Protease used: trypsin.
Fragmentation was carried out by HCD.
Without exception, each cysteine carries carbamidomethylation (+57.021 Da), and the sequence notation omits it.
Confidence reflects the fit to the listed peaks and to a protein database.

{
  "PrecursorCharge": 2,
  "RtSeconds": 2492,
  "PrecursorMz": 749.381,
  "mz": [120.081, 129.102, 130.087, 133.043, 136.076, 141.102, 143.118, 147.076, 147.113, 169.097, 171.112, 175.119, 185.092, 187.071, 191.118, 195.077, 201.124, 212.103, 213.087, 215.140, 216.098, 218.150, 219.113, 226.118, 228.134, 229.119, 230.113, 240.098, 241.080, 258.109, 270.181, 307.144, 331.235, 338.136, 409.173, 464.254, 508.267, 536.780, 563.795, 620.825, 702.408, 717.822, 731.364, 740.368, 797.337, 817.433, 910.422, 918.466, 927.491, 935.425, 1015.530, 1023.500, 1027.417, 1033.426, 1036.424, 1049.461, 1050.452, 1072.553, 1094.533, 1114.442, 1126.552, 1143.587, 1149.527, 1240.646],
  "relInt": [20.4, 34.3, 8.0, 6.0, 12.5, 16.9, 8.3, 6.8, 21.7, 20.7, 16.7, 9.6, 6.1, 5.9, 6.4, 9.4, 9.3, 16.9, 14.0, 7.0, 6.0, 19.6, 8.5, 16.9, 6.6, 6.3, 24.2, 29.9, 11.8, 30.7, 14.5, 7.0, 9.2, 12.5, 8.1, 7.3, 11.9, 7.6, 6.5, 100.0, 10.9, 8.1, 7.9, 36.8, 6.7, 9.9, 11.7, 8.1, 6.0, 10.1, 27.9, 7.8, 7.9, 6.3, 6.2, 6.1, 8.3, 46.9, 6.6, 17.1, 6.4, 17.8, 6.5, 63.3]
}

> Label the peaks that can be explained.
147.113 -> y(1) +K | 218.150 -> y(2) +A | 331.235 -> y(3) +L | 702.408 -> y(6) +EEI | 817.433 -> y(7) +D | 1015.530 -> y(9) +PT | 508.267 -> y(9)++ | 1072.553 -> y(10) +G | 536.780 -> y(10)++ | 1143.587 -> y(11) +A | 1240.646 -> y(12) +P | 620.825 -> y(12)++ | 258.109 -> b(2) +QE | 129.102 -> y(1)-H2O | 130.087 -> y(1)-NH3 | 201.124 -> y(2)-NH3 | 1126.552 -> y(11)-NH3 | 240.098 -> b(2)-H2O | 241.080 -> b(2)-NH3 | 338.136 -> b(3)-NH3 | 409.173 -> b(4)-NH3 | 1036.424 -> b(10)-H2O | 230.113 -> a(2) | 740.368 -> prec-H2O++ | 141.102 -> internal PA-CO | 169.097 -> internal PA | 226.118 -> internal PAG

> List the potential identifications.
QEPAGPTDEEILAK
Chance of being right: 90%

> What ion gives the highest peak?
Peak m/z 620.825 -> y(12)++: the last 12 residues (PAGPTDEEILAK), charge 2+.

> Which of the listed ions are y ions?
y1, y2, y3, y6, y7, y9, y10, y11 and y12.

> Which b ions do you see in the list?
b2.

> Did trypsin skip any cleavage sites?
No, none.